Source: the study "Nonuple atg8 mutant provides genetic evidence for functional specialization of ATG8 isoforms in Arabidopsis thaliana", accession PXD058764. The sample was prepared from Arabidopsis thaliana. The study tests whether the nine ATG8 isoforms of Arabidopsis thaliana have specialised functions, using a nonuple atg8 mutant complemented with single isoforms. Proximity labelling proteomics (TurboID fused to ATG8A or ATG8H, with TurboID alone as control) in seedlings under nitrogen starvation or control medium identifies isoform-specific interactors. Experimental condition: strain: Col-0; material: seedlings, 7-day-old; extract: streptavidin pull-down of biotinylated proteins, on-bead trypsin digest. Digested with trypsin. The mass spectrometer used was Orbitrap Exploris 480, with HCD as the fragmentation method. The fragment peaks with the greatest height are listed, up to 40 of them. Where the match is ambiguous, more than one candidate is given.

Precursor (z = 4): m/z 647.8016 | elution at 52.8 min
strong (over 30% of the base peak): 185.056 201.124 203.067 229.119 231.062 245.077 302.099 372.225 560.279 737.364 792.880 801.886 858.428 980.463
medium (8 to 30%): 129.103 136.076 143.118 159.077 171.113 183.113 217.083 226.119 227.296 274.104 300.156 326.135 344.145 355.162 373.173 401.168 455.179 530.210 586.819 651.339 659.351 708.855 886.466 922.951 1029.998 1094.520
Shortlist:
1) DDAVEVDELEGDEGTKEEQKPQK (very high)
Formula: C106H170N28O47; Calculated monoisotopic mass: 2587.1773 Da; Error: -0.0 ppm; Bond coverage: 14 of 22; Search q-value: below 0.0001; Measured neutral mass: 2587.177 Da
Assigned peaks: 372.225 y3, 886.466 y7, 586.819 y10^2, 651.339 y11^2, 708.855 y12^2, 737.364 y13^2, 801.886 y14^2, 858.428 y15^2, 922.951 y16^2, 980.463 y17^2, 1029.998 y18^2, 1094.520 y19^2, 231.062 b2, 302.099 b3, 401.168 b4, 530.210 b5, 129.103 y1-18, 792.880 y14-18^2, 203.067 a2, 274.104 a3, 373.173 a4, 143.118 int AV-28, 159.077 int GT, 171.113 int AV, 201.124 int VE-28, 217.083 int DE-28, 226.119 int PQ, 229.119 int VE, 245.077 int DE, 300.156 int AVE, 326.135 int EVD-18, 344.145 int EVD